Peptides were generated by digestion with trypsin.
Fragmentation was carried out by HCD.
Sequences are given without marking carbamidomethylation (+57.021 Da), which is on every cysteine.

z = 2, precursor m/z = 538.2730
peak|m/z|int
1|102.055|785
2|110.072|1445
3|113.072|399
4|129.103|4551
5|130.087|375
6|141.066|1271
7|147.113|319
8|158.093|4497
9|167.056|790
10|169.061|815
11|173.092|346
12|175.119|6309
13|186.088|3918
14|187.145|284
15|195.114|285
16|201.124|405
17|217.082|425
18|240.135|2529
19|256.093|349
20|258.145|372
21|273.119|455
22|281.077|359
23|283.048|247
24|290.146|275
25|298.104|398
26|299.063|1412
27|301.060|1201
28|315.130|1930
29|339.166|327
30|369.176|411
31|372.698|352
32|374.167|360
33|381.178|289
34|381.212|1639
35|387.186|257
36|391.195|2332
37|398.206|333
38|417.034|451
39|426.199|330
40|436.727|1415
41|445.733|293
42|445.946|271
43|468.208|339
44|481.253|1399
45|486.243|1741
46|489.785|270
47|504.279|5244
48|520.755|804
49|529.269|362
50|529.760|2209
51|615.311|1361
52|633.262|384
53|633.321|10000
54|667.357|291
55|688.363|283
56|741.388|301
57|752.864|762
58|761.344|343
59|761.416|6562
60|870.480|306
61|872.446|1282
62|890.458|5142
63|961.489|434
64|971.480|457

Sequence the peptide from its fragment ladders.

The precursor m/z of 538.2730 at charge 2+ translates to a neutral mass of 1074.531 Da.

The y-ion series, read from the C-terminus, with a start of 19.018 (water plus a proton):
y1 175.119: +156.101 = R
y2 290.146: +115.027 = D
y3 391.195: +101.049 = T
y4 504.279: +113.084 = L/I
y5 633.321: +129.042 = E
y6 761.416: +128.095 = K
y7 890.458: +129.042 = E
y8 961.489: +71.031 = A
Last y ion to whole peptide (MH+): 114.05 = N

In the b series, reading runs from the N-terminus and begins at a proton (1.007):
b2 186.088: +185.081 = a gap, perhaps A + N, or G + Q
b3 315.130: +129.042 = E

NAEKELTDR is the matched peptide, and its calculated mass is 1074.531 Da. Note that the steps do not separate L from I.

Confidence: 0.99
Fragment annotation: {"102.055": "Imm-E", "158.093": "a2", "169.061": "b2-NH3", "175.119": "y1", "186.088": "b2", "217.082": "int TD", "240.135": "int EK-H2O", "258.145": "int EK", "273.119": "y2-NH3", "290.146": "y2", "298.104": "b3-NH3", "315.130": "b3", "369.176": "int EKE-H2O", "372.698": "y6-NH3^2+", "374.167": "y3-NH3", "381.212": "y6^2+", "387.186": "int EKE", "391.195": "y3", "426.199": "b4-NH3", "436.727": "y7-H2O^2+", "445.733": "y7^2+", "481.253": "y8^2+", "504.279": "y4", "529.269": "precursor-H2O^2+", "529.760": "precursor-NH3^2+", "615.311": "y5-H2O", "633.321": "y5", "761.416": "y6", "872.446": "y7-H2O", "890.458": "y7", "961.489": "y8"}